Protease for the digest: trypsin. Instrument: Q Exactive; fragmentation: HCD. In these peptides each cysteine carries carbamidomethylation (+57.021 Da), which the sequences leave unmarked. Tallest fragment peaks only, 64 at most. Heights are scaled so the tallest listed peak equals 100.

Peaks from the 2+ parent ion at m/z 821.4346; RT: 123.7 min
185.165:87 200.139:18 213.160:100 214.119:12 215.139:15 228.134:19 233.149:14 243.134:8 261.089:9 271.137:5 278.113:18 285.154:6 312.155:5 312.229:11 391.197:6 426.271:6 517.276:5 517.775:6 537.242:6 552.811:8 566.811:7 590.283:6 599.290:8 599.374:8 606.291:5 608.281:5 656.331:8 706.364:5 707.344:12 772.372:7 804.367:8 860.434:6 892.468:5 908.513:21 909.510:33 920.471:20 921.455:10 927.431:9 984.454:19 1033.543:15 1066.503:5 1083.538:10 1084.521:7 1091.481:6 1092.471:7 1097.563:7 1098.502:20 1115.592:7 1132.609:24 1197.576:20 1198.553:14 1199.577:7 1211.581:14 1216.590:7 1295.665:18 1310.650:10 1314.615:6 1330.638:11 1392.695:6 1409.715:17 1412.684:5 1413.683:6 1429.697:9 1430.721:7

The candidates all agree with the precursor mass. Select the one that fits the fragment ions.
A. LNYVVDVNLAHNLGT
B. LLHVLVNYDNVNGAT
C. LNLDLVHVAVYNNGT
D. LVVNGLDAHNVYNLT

LVVNGLDAHNVYNLT, choice D.

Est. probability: 99%
Matched peaks:
ion	m/z
a2	185.165
internal NL-28	200.139
b2	213.160
internal VN	214.119
y2-18	215.139
internal NL	228.134
y2	233.149
internal YN	278.113
internal NGL	285.154
b3	312.229
internal YNL	391.197
b4	426.271
b10^2	517.276
b10^2 isotope	517.775
b11^2	566.811
y7	860.434
b10	1033.543
b11-17	1115.592
b11	1132.609
y11-17	1199.577
y11	1216.590
b12	1295.665
y12	1330.638
b13-17	1392.695
b13	1409.715
y13-17	1412.684
y13-17 isotope	1413.683
y13	1429.697